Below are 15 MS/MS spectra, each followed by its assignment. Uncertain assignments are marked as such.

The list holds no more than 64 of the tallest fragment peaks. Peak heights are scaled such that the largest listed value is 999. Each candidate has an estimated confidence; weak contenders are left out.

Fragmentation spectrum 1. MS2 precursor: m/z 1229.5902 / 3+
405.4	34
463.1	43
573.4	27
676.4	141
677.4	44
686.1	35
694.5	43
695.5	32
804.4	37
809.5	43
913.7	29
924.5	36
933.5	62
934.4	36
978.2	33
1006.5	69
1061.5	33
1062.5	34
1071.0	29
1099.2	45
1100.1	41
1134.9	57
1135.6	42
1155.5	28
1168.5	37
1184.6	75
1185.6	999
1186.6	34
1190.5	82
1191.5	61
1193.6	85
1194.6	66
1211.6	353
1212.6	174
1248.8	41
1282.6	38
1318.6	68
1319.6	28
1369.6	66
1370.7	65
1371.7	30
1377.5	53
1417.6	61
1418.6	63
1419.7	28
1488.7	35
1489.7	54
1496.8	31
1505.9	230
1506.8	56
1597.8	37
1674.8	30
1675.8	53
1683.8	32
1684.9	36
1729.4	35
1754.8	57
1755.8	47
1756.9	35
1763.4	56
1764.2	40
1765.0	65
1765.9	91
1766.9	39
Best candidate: [TMTpro]-GAGADGAEGAEGAVAGEGGAAASGAVSGGEDDDK[TMTpro]SR selected as M+2
Chance of being right: 0.99
Elemental formula: C135[13C]14H240N42[15N]4O62; Matched intensity: 28%; Bond coverage: 16 of 35; Protein's organism: Drosophila melanogaster; Precursor neutral mass: 3685.749 Da (M+2 peak)
Peak annotations: b5 or y3-H2O 676.4; y3 694.5; b7 804.4; y4 809.5; y5 924.5; b8 933.5; b8 isotope 934.4; b10 1061.5; y7 1168.5; b11 1190.5; b11 isotope 1191.5; b27-H2O++ or b27-NH3++ 1193.6; y9 1282.6; b13 1318.6; b13 isotope 1319.6; y10 1369.6; y10 isotope 1370.7; b14 1417.6; b14 isotope 1418.6; b15 1488.7; b17 1674.8; y14 1683.8; y14 isotope 1684.9; y15 1754.8

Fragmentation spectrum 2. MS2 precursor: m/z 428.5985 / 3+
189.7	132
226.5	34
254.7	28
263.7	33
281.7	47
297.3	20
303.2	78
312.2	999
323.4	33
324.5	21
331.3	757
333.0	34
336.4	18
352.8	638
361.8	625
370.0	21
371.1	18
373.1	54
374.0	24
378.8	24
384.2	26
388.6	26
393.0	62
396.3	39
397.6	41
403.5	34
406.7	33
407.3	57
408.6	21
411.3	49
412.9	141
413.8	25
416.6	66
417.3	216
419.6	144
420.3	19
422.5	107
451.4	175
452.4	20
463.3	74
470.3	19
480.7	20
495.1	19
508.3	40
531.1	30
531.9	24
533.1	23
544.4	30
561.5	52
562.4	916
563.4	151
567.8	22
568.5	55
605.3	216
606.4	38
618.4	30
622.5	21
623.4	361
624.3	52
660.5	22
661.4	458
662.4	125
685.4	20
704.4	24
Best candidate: [TMTpro]-SAVVN[Deamidated]GK[TMTpro]
Chance of being right: 0.99
Elemental formula: C44[13C]14H100N10[15N]4O17; Mass error: -0.4 ppm; Matched intensity: 68%; Bond coverage: 5 of 6; Precursor neutral mass: 1282.774 Da
Peak annotations: y3++ 312.2; b4++ 331.3; y4++ 361.8; y5++ 411.3; b6++ 417.3; y1 451.4; y1 isotope 452.4; b2 463.3; y2 508.3; b3-H2O 544.4; b3 562.4; b3 isotope 563.4; y3-H2O 605.3; y3 623.4; y3 isotope 624.3; b4 661.4; b4 isotope 662.4

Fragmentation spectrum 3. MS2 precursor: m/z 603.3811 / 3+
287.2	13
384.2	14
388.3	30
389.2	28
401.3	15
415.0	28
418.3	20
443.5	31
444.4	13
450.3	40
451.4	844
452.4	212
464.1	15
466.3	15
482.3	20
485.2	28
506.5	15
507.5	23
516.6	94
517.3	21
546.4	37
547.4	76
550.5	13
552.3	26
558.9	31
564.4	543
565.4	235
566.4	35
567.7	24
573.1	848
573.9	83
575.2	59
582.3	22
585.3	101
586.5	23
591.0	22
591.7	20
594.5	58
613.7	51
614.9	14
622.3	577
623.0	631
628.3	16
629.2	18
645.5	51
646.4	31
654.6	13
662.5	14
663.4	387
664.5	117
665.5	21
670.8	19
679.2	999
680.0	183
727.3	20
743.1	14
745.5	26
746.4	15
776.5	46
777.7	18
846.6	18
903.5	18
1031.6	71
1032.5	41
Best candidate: [TMTpro]-IEPTTGQIVLK[TMTpro] selected as M+1
Chance of being right: 0.99
Elemental formula: C70[13C]14H145N15[15N]4O23; Matched intensity: 70%; Bond coverage: 8 of 10; Protein's organism: Drosophila melanogaster; Precursor neutral mass: 1807.121 Da (M+1 peak)
Peak annotations: b1 418.3; y1 451.4; b7++ 516.6; y2-H2O 546.4; y2 564.4; y2 isotope 565.4; b8++ 573.1; y8++ 582.3; b9++ 622.3; y3-H2O 645.5; y3 663.4; y3 isotope 664.5; b10++ 679.2; b4 745.5; b4 isotope 746.4; y4 776.5; y4 isotope 777.7; b6 903.5; b7 1031.6; b7 isotope 1032.5

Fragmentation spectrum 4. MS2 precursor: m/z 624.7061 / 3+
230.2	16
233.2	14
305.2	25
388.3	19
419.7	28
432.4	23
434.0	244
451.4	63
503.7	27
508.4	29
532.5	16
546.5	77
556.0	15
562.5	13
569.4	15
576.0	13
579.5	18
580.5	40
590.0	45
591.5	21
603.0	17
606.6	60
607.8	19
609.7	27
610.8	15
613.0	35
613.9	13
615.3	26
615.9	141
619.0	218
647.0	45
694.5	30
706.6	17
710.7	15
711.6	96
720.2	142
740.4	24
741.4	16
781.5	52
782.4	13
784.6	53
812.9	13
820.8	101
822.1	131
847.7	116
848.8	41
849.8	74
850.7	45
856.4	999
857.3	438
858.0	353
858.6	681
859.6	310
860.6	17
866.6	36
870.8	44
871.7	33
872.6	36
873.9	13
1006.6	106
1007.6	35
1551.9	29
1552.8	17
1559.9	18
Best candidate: K[TMTpro]FNSRELIEK[TMTpro]
Chance of being right: 0.45
Precursor neutral mass: 1871.096 Da
Peak annotations: y1 451.4; y6++ 546.5; y7++ 590.0; parent-H2O+++ 619.0; b3 694.5; b9++ or y9-H2O++ 711.6; y9++ 720.2; b4 781.5; b4 isotope 782.4

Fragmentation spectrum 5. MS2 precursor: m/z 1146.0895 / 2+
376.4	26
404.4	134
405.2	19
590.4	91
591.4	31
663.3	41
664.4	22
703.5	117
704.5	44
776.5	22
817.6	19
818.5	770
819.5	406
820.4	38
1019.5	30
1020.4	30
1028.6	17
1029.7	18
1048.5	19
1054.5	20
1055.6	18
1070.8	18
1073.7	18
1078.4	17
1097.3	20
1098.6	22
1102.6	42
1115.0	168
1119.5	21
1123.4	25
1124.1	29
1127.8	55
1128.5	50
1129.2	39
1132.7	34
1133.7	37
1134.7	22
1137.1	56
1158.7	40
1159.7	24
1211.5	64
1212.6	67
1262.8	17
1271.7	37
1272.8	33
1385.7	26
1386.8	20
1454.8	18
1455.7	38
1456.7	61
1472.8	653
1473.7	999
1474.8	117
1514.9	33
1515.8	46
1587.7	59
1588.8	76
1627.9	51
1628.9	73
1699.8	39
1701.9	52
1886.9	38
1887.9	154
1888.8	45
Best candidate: [TMTpro]-VWLDPNEINEIAN[Deamidated]TNSR selected as M+1
Chance of being right: 0.40
Other possibilities: [TMTpro]-VWLDPNEIN[Deamidated]EIANTNSR selected as M+1, 0.35; [TMTpro]-VWLDPNEINEIANTN[Deamidated]SR selected as M+1, 0.15
Protein's organism: Drosophila melanogaster; Precursor neutral mass: 2290.164 Da (M+1 peak)
Peak annotations for the first candidate: b1 404.4; b1 isotope 405.2; b2 590.4; b2 isotope 591.4; y6 663.3; y6 isotope 664.4; b3 703.5; b3 isotope 704.5; y7 776.5; b4 818.5; b4 isotope 819.5; y9 1019.5; y10 1132.7; b7 1158.7; b7 isotope 1159.7; b8 1271.7; b8 isotope 1272.8; b9 1385.7; b9 isotope 1386.8; y13-H2O 1454.8; y13-NH3 1455.7; y13 1472.8; b10 1514.9; y14 1587.7; b11 1627.9; y16 1886.9

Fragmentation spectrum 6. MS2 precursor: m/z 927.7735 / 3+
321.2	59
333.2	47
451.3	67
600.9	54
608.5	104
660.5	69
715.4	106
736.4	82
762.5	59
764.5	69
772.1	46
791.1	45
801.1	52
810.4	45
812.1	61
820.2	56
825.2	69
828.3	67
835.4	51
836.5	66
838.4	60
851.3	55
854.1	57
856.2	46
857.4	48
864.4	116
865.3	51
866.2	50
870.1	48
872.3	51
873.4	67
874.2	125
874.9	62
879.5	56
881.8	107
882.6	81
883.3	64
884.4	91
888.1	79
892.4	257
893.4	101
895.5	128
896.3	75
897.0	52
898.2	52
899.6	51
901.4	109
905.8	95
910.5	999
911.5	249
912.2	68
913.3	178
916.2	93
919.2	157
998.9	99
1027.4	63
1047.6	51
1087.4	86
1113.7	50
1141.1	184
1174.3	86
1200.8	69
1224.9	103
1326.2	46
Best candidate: [TMTpro]-QLNGPLADSPDEGYVGDGQETSDI
Chance of being right: 0.60
Precursor neutral mass: 2780.299 Da
Peak annotations: b3 660.5; y8 864.4; y8 isotope 865.3; b14++ 881.8; b6-NH3 910.5; b6-NH3 isotope 911.5; b8 1113.7; b20++ 1174.3; b9 1200.8; b21++ 1224.9

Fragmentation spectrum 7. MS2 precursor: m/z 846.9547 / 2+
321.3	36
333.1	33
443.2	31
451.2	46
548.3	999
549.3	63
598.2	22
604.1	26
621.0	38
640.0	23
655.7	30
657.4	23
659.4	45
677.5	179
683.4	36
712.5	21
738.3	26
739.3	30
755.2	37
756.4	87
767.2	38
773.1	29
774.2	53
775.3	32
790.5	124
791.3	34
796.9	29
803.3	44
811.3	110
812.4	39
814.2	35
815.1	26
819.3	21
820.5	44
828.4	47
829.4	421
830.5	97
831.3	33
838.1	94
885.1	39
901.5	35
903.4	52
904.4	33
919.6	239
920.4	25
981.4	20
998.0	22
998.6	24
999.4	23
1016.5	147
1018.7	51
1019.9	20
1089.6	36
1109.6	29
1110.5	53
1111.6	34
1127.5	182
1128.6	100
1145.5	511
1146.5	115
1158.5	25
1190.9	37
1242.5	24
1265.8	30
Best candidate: TTNGETAVELEPK[TMTpro]
Chance of being right: 0.99
Elemental formula: C66[13C]7H122N16[15N]2O27; Mass error: +2.7 ppm; Matched intensity: 67%; Bond coverage: 7 of 12; Protein's organism: Drosophila melanogaster; Precursor neutral mass: 1691.895 Da
Peak annotations: y1 451.2; y2 548.3; y2 isotope 549.3; b6 604.1; b7-H2O 657.4; y3-H2O 659.4; y3 677.5; b8-H2O 756.4; b8 774.2; b8 isotope 775.3; y4 790.5; y4 isotope 791.3; parent-H2O++ 838.1; y5-H2O 901.5; b9 903.4; b9 isotope 904.4; y5 919.6; y5 isotope 920.4; b10-H2O 998.6; b10 1016.5; y6 1018.7; y6 isotope 1019.9; y7 1089.6; b11-H2O 1127.5; b11-H2O isotope 1128.6; b11 1145.5; b11 isotope 1146.5; b12 1242.5

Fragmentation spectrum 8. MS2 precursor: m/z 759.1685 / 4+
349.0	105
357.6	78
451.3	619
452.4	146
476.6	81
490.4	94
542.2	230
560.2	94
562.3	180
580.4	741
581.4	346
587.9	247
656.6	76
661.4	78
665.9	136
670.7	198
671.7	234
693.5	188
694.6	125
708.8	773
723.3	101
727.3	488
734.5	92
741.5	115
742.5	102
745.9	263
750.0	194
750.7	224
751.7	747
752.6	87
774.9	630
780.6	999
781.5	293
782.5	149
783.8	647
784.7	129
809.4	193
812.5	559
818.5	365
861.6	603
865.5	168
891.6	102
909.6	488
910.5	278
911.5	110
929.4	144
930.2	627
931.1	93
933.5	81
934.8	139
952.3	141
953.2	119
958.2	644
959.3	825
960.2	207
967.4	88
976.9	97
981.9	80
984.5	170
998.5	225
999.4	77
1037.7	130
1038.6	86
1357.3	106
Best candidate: [TMTpro]-SK[TMTpro]EEQELIYEHQESLEK[TMTpro] selected as M+2
Chance of being right: 0.60
Other possibilities: [TMTpro]-SK[TMTpro]EEQ[Deamidated]ELIYEHQESLEK[TMTpro] selected as M+1, 0.35
The 1 Da shift has two readings: isotope or deamidation.
Protein's organism: Drosophila melanogaster; Precursor neutral mass: 3032.645 Da (M+2 peak)
Peak annotations for the first candidate: y1 451.3; y1 isotope 452.4; b4++ 542.2; y2-H2O 562.3; y2 580.4; y2 isotope 581.4; y7++ 587.9; b6-H2O++ 661.4; b11+++ 665.9; b6++ 670.7; y3 693.5; b12+++ 708.8; b7++ 727.3; b13+++ 751.7; y4 780.6; y4 isotope 781.5; b8++ 783.8; b15+++ 818.5; y5-H2O 891.6; y5 909.6; y5 isotope 910.5; b10++ 929.4; b11++ 998.5; y6 1037.7; y6 isotope 1038.6

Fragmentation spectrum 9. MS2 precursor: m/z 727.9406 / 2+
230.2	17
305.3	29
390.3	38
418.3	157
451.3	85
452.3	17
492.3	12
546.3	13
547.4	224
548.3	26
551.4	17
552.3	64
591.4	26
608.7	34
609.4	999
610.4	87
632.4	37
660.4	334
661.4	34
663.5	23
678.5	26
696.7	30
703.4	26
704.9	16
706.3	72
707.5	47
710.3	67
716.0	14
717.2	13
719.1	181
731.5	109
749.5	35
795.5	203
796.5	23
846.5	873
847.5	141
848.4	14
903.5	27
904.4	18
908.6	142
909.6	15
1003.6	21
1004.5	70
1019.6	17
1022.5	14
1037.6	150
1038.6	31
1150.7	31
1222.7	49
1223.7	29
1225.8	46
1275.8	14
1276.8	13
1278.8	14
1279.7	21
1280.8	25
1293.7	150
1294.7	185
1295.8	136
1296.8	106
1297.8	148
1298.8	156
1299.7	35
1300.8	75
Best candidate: [TMTpro]-LEIAN[Deamidated]GTK[TMTpro]
Chance of being right: 0.99
Elemental formula: C52[13C]14H113N11[15N]4O20; Mass error: +2.0 ppm; Matched intensity: 71%; Bond coverage: 7 of 7; Precursor neutral mass: 1453.867 Da
Peak annotations: a1 390.3; b1 418.3; y1 451.3; y1 isotope 452.3; b2 547.4; b2 isotope 548.3; y2 552.3; y3-H2O 591.4; y3 609.4; y3 isotope 610.4; a3 632.4; b3 660.4; b3 isotope 661.4; y4-H2O 706.3; parent-H2O++ 719.1; b4 731.5; y5 795.5; y5 isotope 796.5; b5 846.5; b5 isotope 847.5; b6 903.5; b6 isotope 904.4; y6 908.6; y6 isotope 909.6; b7 1004.5; y7-H2O 1019.6; y7 1037.6; y7 isotope 1038.6

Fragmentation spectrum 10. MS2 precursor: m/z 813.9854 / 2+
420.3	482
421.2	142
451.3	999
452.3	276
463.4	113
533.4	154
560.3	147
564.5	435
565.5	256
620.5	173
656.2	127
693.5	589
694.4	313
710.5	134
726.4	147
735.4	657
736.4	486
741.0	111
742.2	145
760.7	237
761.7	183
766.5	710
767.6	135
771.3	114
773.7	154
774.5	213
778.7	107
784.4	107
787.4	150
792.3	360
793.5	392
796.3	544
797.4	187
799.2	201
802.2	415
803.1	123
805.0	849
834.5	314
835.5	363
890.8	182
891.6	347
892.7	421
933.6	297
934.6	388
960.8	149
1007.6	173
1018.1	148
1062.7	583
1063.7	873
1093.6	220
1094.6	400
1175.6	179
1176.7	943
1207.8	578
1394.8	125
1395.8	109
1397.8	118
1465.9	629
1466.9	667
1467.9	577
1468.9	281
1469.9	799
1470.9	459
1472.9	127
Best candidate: [TMTpro]-DISDVVEIK[TMTpro] selected as M+1
Chance of being right: 0.99
Elemental formula: C60[13C]14H126N12[15N]4O23; Matched intensity: 30%; Bond coverage: 8 of 8; Protein's organism: Drosophila melanogaster; Precursor neutral mass: 1625.956 Da (M+1 peak)
Peak annotations: b1 420.3; b1 isotope 421.2; y1 451.3; y1 isotope 452.3; b2 533.4; y2 564.5; b3 620.5; y3 693.5; y3 isotope 694.4; b4 735.4; y4-H2O 774.5; b5 834.5; y5 891.6; b6 933.6; b7 1062.7; y7 1093.6; b8 1175.6

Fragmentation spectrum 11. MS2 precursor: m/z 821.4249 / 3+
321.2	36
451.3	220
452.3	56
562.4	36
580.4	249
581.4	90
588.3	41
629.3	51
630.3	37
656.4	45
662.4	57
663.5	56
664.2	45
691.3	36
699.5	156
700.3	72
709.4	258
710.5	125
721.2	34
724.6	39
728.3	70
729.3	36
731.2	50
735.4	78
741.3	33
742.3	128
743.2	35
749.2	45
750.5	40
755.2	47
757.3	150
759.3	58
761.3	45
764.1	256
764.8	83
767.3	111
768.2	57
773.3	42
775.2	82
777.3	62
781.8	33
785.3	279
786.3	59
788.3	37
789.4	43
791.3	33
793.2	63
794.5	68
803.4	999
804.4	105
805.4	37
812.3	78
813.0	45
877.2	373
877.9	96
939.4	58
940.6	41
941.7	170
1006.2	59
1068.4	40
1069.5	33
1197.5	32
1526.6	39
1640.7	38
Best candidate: [TMTpro]-DDTVGFEEEAEILEEK[TMTpro] selected as M+1
Chance of being right: 0.90
Elemental formula: C95[13C]14H171N19[15N]4O40; Matched intensity: 39%; Bond coverage: 9 of 15; Protein's organism: Drosophila melanogaster; Precursor neutral mass: 2461.253 Da (M+1 peak)
Peak annotations: y1 451.3; y1 isotope 452.3; y2-H2O 562.4; y2 580.4; y2 isotope 581.4; b10++ 699.5; y3 709.4; y3 isotope 710.5; b4 735.4; b11++ 764.1; b13++ 877.2; b6 939.4; b6 isotope 940.6; b14++ 941.7; b15++ 1006.2; b7 1068.4; b7 isotope 1069.5; b8 1197.5; b11 1526.6

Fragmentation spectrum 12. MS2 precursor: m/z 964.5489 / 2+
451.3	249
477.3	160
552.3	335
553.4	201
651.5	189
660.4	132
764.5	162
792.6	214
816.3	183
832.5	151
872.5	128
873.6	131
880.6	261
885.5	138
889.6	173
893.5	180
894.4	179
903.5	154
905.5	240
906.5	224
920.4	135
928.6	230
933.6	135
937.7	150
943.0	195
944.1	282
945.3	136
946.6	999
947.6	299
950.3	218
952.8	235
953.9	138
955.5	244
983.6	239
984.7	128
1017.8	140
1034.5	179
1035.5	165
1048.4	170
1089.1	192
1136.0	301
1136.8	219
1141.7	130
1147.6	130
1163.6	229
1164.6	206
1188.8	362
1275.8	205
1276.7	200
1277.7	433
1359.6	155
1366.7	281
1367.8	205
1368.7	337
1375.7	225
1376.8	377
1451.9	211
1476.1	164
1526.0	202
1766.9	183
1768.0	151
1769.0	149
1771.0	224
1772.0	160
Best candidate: [TMTpro]-GDSEVLEEIVTK[TMTpro] selected as M+1
Chance of being right: 0.99
Elemental formula: C72[13C]14H145N15[15N]4O29; Matched intensity: 19%; Bond coverage: 8 of 11; Precursor neutral mass: 1927.083 Da (M+1 peak)
Peak annotations: y1 451.3; b2 477.3; y2 552.3; y3 651.5; y4 764.5; b5 792.6; y5 893.5; b6 905.5; b7 1034.5; b8 1163.6; b8 isotope 1164.6; b10 1375.7

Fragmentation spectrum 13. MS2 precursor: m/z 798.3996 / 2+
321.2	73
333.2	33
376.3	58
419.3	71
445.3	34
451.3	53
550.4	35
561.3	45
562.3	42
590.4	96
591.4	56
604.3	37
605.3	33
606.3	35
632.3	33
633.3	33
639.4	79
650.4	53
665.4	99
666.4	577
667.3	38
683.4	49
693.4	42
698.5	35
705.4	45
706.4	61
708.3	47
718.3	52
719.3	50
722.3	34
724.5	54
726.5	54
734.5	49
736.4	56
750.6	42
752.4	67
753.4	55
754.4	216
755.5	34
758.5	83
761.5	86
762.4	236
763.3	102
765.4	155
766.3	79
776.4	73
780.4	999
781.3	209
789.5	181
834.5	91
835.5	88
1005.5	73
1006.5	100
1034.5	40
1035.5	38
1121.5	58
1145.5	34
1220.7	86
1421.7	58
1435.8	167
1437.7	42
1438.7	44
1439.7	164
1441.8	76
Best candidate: [TMTpro]-AVDEDAESVAER selected as M+1
Chance of being right: 0.80
Precursor neutral mass: 1594.785 Da (M+1 peak)
Peak annotations: b1 376.3; y5 561.3; b3 590.4; y7 761.5; b5 834.5; y9 1005.5; a7 1006.5; b7 1034.5; b8 1121.5; b9 1220.7

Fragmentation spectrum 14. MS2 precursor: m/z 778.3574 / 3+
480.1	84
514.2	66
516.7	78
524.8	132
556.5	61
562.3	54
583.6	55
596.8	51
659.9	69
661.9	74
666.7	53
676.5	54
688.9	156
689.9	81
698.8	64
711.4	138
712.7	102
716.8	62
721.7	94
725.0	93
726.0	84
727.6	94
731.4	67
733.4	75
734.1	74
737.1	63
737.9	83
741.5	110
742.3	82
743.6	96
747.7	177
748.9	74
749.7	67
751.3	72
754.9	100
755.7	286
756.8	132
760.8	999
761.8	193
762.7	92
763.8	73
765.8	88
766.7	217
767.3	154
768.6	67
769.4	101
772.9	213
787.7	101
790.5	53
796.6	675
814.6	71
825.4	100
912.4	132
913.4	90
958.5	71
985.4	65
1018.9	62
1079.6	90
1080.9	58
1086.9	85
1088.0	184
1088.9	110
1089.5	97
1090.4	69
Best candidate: [TMTpro]-SSSGSNSTASNHSSSQSSSSR
Chance of being right: 0.35
Precursor neutral mass: 2332.050 Da
Peak annotations: b12++ 711.4; b13++ 754.9; y15++ 755.7; y8 825.4; y9 912.4; y9 isotope 913.4

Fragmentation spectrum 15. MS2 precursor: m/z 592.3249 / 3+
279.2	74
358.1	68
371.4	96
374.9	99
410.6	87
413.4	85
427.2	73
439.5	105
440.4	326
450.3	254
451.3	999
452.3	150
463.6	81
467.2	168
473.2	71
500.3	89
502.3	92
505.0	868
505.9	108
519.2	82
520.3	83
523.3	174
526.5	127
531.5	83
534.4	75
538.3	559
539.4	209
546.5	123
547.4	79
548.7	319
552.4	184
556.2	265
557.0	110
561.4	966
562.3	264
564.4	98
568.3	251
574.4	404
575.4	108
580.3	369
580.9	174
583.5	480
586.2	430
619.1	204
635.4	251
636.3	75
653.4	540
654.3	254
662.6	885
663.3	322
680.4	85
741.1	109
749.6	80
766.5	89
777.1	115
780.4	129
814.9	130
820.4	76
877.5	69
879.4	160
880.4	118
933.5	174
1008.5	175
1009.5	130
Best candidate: [TMTpro]-SMQEVELDSK[TMTpro] selected as M+1
Chance of being right: 0.99
Elemental formula: C63[13C]14H130N14[15N]4O26S; Matched intensity: 55%; Bond coverage: 7 of 9; Protein's organism: Drosophila melanogaster; Precursor neutral mass: 1773.953 Da (M+1 peak)
Peak annotations: b5++ 440.4; y1 451.3; y1 isotope 452.3; b6++ 505.0; y2-H2O 520.3; b2 523.3; y2 538.3; y2 isotope 539.4; b7++ 561.4; parent-H2O+++ 586.2; b8++ 619.1; y3-H2O 635.4; y3 653.4; y3 isotope 654.3; b9++ 662.6; y4-NH3 749.6; y4 766.5; b4 780.4; y5-H2O 877.5; b5 879.4; b6 1008.5; b6 isotope 1009.5

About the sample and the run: Sample: Drosophila melanogaster. Experimental condition: material: larval brain; extract: streptavidin pull-down of biotinylated proteins. enzyme=trypsin. Measured on Orbitrap Fusion Lumos (CID). Fragment m/z values are accurate only to about 0.5.